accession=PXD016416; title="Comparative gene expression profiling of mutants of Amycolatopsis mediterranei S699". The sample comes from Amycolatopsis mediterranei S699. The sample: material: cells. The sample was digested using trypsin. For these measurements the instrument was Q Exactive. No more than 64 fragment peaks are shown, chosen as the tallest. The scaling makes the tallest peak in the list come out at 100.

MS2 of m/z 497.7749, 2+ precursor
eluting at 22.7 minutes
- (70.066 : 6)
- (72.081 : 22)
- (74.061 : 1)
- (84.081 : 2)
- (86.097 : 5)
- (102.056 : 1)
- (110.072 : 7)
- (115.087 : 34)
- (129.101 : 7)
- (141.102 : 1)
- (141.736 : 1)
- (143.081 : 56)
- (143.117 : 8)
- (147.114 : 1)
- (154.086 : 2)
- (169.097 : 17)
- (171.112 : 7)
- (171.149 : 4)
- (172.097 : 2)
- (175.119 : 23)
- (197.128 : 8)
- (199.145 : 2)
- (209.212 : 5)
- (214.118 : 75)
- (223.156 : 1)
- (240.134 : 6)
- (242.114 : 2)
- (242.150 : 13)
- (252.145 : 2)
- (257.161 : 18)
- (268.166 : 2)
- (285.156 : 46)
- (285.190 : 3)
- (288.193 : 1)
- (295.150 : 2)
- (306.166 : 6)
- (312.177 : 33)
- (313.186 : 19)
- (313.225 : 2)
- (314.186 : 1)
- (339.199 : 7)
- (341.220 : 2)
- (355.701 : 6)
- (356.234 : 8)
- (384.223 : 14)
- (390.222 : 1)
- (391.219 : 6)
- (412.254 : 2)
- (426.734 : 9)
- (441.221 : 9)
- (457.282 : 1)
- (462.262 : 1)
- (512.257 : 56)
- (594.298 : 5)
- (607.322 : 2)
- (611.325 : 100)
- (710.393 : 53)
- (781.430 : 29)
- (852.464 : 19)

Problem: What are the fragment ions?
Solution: 175.119: y1+; 312.177: y2+; 441.221: y3+; 512.257: y4+; 611.325: y5+; 306.166: y5++; 710.393: y6+; 355.701: y6++; 781.430: y7+; 391.219: y7++; 852.464: y8+; 426.734: y8++; 143.081: b2+; 214.118: b3+; 285.156: b4+; 384.223: b5+; 295.150: y2-NH3+; 594.298: y5-NH3+; 115.087: a2+; 257.161: a4+; 143.117: internal-AV-CO; 171.112: internal-AV; 171.149: internal-VV-CO; 199.145: internal-VV; 242.150: internal-AAV; 313.186: internal-AAAV; 341.220: internal-AAVV; 72.081: immonium V; 102.056: immonium E; 110.072: immonium H

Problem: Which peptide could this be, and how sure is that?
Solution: {"AAAAVVAEHR": "99%"}

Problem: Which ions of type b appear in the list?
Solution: b2, b3, b4 and b5.